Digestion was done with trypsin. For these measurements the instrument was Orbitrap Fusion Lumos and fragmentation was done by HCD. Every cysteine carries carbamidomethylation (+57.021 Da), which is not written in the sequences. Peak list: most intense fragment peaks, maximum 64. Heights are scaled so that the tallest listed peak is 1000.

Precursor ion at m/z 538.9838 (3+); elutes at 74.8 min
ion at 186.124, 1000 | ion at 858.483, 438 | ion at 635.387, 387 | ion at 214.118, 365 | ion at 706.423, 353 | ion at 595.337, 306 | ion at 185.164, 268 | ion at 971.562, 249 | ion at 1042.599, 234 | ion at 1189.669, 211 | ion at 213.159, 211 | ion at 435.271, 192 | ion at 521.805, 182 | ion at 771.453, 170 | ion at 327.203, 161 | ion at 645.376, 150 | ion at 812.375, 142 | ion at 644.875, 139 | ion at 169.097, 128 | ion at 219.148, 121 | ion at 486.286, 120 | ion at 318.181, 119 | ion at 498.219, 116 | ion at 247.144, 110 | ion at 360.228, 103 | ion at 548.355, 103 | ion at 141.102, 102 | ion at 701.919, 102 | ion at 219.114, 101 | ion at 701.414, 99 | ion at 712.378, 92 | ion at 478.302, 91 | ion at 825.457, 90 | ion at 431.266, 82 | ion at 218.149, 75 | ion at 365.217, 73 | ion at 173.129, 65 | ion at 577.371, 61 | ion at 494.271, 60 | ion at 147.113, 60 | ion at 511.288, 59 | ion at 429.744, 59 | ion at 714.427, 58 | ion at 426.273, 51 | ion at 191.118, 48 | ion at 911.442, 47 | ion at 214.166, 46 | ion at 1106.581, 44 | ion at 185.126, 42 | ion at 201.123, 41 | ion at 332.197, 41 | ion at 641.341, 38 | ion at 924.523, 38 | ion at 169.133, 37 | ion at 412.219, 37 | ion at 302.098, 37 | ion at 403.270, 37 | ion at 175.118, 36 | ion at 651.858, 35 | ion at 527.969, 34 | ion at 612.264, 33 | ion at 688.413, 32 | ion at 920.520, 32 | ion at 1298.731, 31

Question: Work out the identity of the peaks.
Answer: 186.124 -> a2 | 858.483 -> y8 | 214.118 -> b2 | 595.337 -> y11^2 | 185.164 -> VI-CO internal | 971.562 -> y9 | 1042.599 -> y10 | 1189.669 -> y11 | 213.159 -> VI internal | 521.805 -> y10^2 | 771.453 -> y7 | 327.203 -> b3 | 645.376 -> y12^2 iso1 | 644.875 -> y12^2 | 219.148 -> VF-CO internal | 486.286 -> y9^2 | 318.181 -> VFA internal | 247.144 -> VF internal | 360.228 -> IVF internal | 701.919 -> y13^2 iso1 | 219.114 -> FA internal | 701.414 -> y13^2 | 478.302 -> y4 | 431.266 -> IVFA internal | 218.149 -> y2 | 365.217 -> y3 | 577.371 -> y5 | 147.113 -> y1 | 429.744 -> y8^2 | 714.427 -> y6 | 426.273 -> b4 | 191.118 -> FA-CO internal | 185.126 -> AL internal | 201.123 -> y2-NH3 | 332.197 -> FAL internal

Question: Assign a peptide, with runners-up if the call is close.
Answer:
1. NVIVFALSGHVLFAK - 0.99